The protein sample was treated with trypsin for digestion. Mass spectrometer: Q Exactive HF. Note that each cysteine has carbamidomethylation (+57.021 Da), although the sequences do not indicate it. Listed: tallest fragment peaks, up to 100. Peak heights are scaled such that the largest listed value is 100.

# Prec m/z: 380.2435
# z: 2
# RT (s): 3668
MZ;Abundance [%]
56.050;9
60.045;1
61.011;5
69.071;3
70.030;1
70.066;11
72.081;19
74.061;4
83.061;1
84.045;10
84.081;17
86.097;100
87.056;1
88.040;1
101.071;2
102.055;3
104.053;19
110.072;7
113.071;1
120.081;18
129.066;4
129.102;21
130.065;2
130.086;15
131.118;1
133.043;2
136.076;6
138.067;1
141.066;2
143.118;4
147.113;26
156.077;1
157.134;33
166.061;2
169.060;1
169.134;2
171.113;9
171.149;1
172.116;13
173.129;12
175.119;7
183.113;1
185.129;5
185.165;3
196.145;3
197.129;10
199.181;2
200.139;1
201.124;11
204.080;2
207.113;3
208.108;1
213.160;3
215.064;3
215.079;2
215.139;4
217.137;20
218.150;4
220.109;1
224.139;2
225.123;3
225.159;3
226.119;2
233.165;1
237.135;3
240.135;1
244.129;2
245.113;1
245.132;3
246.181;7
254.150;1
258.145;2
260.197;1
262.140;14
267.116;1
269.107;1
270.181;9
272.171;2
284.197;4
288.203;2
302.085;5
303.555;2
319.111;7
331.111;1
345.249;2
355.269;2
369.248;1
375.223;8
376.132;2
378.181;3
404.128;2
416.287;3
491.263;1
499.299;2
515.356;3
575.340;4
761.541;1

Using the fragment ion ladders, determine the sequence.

For the precursor at m/z 380.2435 in charge state 2+, the neutral mass is 758.472 Da.

Reading the y ions from the C-terminus, with water plus a proton (19.018) as the start:
y1 147.113: +128.095 = K
y2 246.181: +99.068 = V
y3 345.249: +99.068 = V
y4 416.287: +71.038 = A
y5 515.356: +99.069 = V
Between the last y ion and the whole peptide (MH+): 244.12 = maybe F + P, or L/I + M; order not shown

From these steps alone: [244.12]VAVVK.

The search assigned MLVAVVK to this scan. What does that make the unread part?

ML weighs 244.125, for the gap of 244.12.
The whole peptide comes to 758.472 Da, against 758.472 measured.

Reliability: 95%
Peak identities: 72.08 (imm. V); 84.08 (imm. K-NH3); 86.10 (imm. L/I); 104.05 (imm. M); 129.10 (y1-H2O); 130.09 (y1-NH3); 147.11 (y1); 217.14 (a2); 245.13 (b2); 246.18 (y2); 270.18 (internal VAV); 284.20 (internal LVA); 345.25 (y3); 369.25 (internal VAVV); 416.29 (y4); 515.36 (y5)